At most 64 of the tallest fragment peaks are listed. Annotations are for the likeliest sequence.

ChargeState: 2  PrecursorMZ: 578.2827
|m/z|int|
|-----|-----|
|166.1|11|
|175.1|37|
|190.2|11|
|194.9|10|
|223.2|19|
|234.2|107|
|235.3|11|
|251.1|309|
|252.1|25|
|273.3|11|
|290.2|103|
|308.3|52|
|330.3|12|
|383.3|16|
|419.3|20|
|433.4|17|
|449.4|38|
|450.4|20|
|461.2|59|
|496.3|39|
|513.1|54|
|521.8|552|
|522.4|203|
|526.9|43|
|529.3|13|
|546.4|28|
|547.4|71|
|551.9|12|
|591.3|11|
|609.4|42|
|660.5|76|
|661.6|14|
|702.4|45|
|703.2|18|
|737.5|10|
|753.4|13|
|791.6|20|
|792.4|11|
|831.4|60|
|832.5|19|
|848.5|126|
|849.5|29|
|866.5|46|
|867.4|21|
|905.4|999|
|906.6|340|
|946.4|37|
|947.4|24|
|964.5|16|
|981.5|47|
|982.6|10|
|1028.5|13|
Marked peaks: y1 175.1, b2-NH3 234.2, b2 251.1, y2 or b3-H2O 290.2, b3 308.3, b5 496.3, y9 2+ 521.8, y4 547.4, b6 609.4, y5 660.5, y5 iso1 661.6, b7 737.5, y7-NH3 831.4, y7-NH3 iso1 832.5, y7 848.5, b8 866.5, b8 iso1 867.4, y8 905.4, y8 iso1 906.6, b9 981.5, b9 iso1 982.6
Assignment: IHGGMIQEDR (near certain, 99%)
Modified residues: none
Theoretical neutral mass: 1154.5502 Da
Mass error: +0.5 ppm
Matched intensity: 78%
Cleavages seen: 8 of 9
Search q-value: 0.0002
Precursor neutral mass: 1154.551 Da
Stretches of unproven order: G4-M5

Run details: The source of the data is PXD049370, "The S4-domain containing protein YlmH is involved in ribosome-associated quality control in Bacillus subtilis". Organism: Bacillus subtilis subsp. subtilis str. 168. The study looks for new ribosome rescue factors in Bacillus subtilis and identifies YlmH as a ribosome-associated quality control factor. Proteomics of anti-FLAG pull-downs (YlmH-FLAG, other tagged proteins and an untagged control) confirmed that YlmH co-purifies with 50S ribosomal subunit proteins. The digestion used trypsin. Acquired on Q Exactive Plus. Fragment tolerance: 0.5 m/z.